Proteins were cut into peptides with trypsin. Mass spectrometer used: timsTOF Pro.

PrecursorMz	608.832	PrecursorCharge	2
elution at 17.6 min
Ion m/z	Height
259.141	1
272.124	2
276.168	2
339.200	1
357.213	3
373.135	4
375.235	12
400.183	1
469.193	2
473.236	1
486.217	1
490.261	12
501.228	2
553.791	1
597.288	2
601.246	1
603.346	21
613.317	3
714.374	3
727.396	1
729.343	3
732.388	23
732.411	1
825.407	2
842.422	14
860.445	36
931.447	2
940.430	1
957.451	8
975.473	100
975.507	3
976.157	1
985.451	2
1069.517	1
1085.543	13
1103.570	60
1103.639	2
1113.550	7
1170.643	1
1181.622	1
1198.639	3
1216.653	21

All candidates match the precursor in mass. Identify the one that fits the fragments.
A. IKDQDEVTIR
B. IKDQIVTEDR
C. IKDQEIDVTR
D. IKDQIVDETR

C
Matched b and y ions: 6 for A, 5 for B, 11 for C and 6 for D.

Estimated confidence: 0.99
Ion assignments:
259.141,y2-NH3
276.168,y2
339.200,b3-H2O
357.213,b3
373.135,int. DQE
375.235,y3
473.236,y4-NH3
486.217,int. DQEI
490.261,y4
501.228,int. KDQE
597.288,b5-NH3
603.346,y5
714.374,y6-H2O
727.396,b6
732.388,y6
842.422,b7
860.445,y7
975.473,y8
1103.570,y9
1216.653,precursor